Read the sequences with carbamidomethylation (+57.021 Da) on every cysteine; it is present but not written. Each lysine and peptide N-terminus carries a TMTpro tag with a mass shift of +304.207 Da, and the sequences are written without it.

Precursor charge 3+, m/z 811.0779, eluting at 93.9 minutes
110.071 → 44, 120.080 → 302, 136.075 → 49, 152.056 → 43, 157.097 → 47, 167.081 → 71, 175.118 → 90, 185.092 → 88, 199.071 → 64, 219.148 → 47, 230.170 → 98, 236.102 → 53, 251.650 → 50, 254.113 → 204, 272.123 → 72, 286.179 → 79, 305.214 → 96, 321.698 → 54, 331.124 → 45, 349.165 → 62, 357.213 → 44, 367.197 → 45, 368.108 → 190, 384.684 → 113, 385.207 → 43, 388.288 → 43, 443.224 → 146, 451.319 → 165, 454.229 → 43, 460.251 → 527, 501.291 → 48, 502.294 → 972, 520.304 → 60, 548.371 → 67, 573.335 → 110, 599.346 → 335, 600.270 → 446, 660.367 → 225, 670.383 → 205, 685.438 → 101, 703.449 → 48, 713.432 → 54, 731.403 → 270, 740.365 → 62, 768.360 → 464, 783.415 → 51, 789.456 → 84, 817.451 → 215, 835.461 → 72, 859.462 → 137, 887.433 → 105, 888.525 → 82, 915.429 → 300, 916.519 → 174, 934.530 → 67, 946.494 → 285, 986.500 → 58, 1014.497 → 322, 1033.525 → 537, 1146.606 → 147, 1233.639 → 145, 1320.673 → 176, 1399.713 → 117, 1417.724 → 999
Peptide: GGT(ph)PAFVPSSLSSQASLPTSR
Probability correct: 99%
PTMs: phosphorylation on T3 | Explained intensity: 80% | Cleavages seen: 15 of 20 | From protein: PDZ and LIM domain protein 2 (Pdlim2, Q8R1G6)
Labelled peaks:
120.080 imm(F)
157.097 internal PS-CO
167.081 internal PS-H2O
175.118 y1+
185.092 internal PS
254.113 internal PSS-H2O
272.123 internal PSS
305.214 cleaved tag
385.207 internal PSSL
443.224 y4-NH3+
460.251 y4+
502.294 b3-H3PO4+
573.335 y5+
599.346 b4-H3PO4+
600.270 b3+
660.367 y6+
670.383 b5-H3PO4+
731.403 y7+
740.365 a5+
768.360 b5+
817.451 b6-H3PO4+
859.462 y8+
887.433 a6+
915.429 b6+
916.519 b7-H3PO4+
946.494 y9+
986.500 y20-H3PO4++
1014.497 b7+
1033.525 y10+
1146.606 y11+
1233.639 y12+
1320.673 y13+
1399.713 y14-H2O+
1417.724 y14+

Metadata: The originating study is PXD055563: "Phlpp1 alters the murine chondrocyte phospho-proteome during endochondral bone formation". Species sampled: Mus musculus. Digested with trypsin. Instrument of acquisition: Orbitrap Fusion Lumos.